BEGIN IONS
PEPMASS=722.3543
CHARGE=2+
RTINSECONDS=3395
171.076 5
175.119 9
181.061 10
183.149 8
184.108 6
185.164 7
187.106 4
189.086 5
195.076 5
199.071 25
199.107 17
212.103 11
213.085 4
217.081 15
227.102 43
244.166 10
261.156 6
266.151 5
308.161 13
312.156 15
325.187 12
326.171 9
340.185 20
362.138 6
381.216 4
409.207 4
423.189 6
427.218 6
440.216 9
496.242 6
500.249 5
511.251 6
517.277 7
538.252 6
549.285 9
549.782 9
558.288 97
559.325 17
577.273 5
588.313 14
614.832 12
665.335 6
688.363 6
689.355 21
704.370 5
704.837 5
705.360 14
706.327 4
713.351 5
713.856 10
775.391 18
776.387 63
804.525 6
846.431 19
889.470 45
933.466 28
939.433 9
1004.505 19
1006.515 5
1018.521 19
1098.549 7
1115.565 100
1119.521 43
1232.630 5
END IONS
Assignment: NPLDASASEPISSR
Reliability: very strong, 99%
Mods: none | Elemental formula: C59H98N18O24 | Precursor mass error: -4.2 ppm | Matched intensity: 29% | Backbone bonds with an ion: 10 of 13
Peak labels:
- y11, 1119.521
- y9, 933.466
- internal-EPI, 340.185
- y10, 1004.505
- y8, 846.431
- y7, 775.391
- y5, 559.325
- b3-NH3, 308.161
- b3, 325.187
- b2, 212.103
- internal-PLD, 326.171
- y1, 175.119
- b4, 440.216
- a2, 184.108
- b5, 511.251
- y13++, 665.335
- y6, 688.363
- internal-SEPI, 427.218
- b4-NH3, 423.189
- b2-NH3, 195.076
- y12, 1232.630
- parent-H2O++, 713.351

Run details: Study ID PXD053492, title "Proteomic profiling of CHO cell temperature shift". Organism of origin: Cricetulus griseus. Experimental condition: strain: CHO-K1 (monoclonal antibody producing); material: cells; medium: SFM-II; treatment: 37 °C (no shift). Enzymatic digestion was performed using trypsin. The mass spectrometer used was Orbitrap Eclipse, with HCD as the fragmentation method.